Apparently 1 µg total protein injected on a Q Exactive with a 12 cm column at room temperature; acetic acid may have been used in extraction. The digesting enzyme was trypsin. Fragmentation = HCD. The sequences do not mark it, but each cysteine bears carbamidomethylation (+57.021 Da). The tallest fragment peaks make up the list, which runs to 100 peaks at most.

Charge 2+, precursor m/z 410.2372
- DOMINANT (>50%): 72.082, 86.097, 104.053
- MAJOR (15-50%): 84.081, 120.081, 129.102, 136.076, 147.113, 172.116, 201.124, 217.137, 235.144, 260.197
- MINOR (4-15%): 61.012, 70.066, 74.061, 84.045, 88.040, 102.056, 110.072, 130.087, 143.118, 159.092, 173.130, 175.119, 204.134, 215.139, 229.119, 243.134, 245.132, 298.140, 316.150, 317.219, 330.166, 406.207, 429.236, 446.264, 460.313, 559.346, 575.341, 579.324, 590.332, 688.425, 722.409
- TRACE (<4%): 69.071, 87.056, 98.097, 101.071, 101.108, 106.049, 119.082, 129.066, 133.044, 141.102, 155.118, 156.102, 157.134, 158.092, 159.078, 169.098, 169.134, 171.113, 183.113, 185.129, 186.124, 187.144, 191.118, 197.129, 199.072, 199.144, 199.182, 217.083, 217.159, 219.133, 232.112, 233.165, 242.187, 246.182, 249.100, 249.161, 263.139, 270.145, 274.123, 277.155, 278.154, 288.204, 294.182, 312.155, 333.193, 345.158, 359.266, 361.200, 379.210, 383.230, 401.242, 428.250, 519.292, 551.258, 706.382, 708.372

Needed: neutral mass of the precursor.
In daltons, 818.460, from (m/z − 1.00728) × 2.

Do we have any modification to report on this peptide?
No modification to report.

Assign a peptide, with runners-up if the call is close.
1) MLDTVLK [99%]

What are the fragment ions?
86.10 is imm L/I | 104.05 is imm M | 72.08 is imm V | 217.14 is a2 | 201.12 is internal-TV | 147.11 is y1 | 129.10 is y1-H2O | 260.20 is y2 | 84.08 is imm K-NH3 | 575.34 is y5 | 688.43 is y6 | 74.06 is imm T | 130.09 is y1-NH3 | 316.15 is internal-DTV | 298.14 is internal-DTV-H2O | 460.31 is y4 | 330.17 is internal-LDT | 229.12 is internal-LD | 173.13 is internal-TV-CO | 429.24 is internal-LDTV | 245.13 is b2 | 88.04 is imm D | 312.16 is internal-LDT-H2O | 217.08 is internal-DT | 199.07 is internal-DT-H2O | 183.11 is internal-TV-H2O | 242.19 is y2-H2O | 359.27 is y3 | 101.11 is imm K

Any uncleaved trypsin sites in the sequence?
No, none.

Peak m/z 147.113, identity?
The peak at m/z 147.113 belongs to y1, i.e. the last residue (K), charge 1+.

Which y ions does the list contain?
y1, y2, y3, y4, y5 and y6.

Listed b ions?
b2.